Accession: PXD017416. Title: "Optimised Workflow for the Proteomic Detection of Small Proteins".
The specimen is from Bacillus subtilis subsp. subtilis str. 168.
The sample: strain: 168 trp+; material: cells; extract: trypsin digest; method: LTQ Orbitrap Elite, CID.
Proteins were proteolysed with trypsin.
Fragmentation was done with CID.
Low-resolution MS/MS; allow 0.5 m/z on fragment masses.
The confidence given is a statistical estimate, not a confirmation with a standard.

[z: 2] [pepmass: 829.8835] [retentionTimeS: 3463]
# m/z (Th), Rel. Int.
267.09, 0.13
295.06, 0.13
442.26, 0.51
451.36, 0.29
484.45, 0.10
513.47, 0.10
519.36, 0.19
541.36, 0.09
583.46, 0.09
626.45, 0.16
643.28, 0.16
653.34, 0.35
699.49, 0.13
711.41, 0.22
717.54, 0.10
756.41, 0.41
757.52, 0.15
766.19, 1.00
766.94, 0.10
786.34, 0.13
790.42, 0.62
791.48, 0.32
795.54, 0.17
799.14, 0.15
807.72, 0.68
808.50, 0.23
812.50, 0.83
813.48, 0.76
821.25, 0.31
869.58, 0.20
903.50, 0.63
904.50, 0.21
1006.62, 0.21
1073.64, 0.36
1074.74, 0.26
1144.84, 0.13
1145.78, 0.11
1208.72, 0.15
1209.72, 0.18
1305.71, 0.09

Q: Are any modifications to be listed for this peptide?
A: Yes, specifically carbamidomethylation on the N-terminus and carbamidomethylation on C4.

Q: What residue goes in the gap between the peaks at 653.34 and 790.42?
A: Gap of 137.08 observed, consistent with residue mass 137.06 for histidine (H).

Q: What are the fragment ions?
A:
451.36	y3
653.34	y5
790.42	y6
903.50	y7
1073.64	y9
1144.84	y10
717.54	y12^2+
766.19	y13^2+
643.28	b6
756.41	b7
869.58	b8
1006.62	b9
1208.72	b11
821.25	precursor-18^2+
757.52	b7 iso1
791.48	y6 iso1
904.50	y7 iso1
1074.74	y9 iso1
1145.78	y10 iso1

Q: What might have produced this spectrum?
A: [Carbamidomethyl]-APEC[Carbamidomethyl]AGIIHSDFER
Match confidence: 85%

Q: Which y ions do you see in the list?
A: y3, y5, y6, y7, y9, y10, y12 and y13.